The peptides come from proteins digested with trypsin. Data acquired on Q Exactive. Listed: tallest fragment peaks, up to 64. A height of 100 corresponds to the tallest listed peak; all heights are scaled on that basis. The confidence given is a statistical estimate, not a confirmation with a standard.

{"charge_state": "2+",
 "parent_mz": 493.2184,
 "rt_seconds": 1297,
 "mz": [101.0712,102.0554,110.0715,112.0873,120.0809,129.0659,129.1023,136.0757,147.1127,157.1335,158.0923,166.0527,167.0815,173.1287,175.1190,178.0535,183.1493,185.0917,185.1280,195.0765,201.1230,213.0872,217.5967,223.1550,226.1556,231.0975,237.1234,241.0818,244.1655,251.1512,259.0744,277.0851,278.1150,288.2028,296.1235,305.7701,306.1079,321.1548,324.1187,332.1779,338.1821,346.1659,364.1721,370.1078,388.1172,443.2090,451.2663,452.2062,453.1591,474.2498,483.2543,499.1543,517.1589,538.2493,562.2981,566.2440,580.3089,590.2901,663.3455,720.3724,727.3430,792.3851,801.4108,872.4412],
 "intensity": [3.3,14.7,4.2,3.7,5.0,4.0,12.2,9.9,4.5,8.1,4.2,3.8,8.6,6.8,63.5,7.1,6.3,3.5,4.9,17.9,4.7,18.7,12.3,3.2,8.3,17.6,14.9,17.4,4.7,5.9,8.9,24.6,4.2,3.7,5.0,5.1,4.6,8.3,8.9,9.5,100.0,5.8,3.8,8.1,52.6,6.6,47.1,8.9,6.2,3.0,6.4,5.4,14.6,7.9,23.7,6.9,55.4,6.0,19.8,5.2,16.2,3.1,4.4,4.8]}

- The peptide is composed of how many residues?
  Residue count: 7.

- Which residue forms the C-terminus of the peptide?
  R (arginine).

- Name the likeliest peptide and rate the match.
  1. EEM[Oxidation]ELYR [99%]

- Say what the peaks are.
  {"a1": 102.0554, "immonium R-NH3": 112.0873, "immonium Y": 136.0757, "y1-NH3": 158.0923, "y1": 175.1190, "a2": 231.0975, "b2-H2O": 241.0818, "internal-EM[Oxidation]-H2O": 259.0744, "internal-EM[Oxidation]": 277.0851, "y2-NH3": 321.1548, "y5-CH4SO++": 332.1779, "y2": 338.1821, "y5++": 364.1721, "b3-H2O": 388.1172, "y3": 451.2663, "b4-H2O": 517.1589, "y4-H2O": 562.2981, "y4": 580.3089, "y5-CH4SO": 663.3455, "y5": 727.3430, "y6-CH4SO": 792.3851}

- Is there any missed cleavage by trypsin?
  Count: 0.

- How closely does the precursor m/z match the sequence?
  The theoretical value, m/z 493.2184, yields a relative error of 0.0 ppm.

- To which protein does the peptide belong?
  Apolipoprotein A-I (APOA1, P02647), residues 134 to 140.